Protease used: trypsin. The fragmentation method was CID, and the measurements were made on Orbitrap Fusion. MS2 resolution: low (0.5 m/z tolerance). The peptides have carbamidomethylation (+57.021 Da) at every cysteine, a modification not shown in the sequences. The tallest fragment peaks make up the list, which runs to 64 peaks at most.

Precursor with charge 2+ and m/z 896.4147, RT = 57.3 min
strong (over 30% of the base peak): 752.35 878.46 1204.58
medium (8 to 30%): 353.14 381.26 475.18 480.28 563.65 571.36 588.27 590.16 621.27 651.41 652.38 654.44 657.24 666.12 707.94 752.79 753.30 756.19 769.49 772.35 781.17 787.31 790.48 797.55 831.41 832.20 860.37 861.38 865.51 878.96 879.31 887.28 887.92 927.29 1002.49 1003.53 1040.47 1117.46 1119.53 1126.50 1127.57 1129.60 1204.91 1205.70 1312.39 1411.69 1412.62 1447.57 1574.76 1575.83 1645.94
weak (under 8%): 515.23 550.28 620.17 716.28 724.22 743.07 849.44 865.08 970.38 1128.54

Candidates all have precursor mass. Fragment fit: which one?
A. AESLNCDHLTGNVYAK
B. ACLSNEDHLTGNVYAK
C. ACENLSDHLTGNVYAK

(C)

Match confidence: 99%
Fragment assignments: 381.26 (y3), 475.18 (b4), 480.28 (y4), 550.28 (y10-H2O^2+), 571.36 (b10^2+ or b5-NH3), 588.27 (b5), 651.41 (y6), 652.38 (y6 iso1), 657.24 (b6-H2O), 716.28 (y13^2+), 752.35 (y7), 772.35 (b7-H2O), 781.17 (y14^2+), 865.51 (y8), 887.28 (prec-H2O^2+), 927.29 (b8), 1002.49 (y9), 1003.53 (y9 iso1), 1040.47 (b9), 1117.46 (y10), 1204.58 (y11), 1411.69 (b13), 1412.62 (b13 iso1), 1574.76 (b14), 1575.83 (b14 iso1)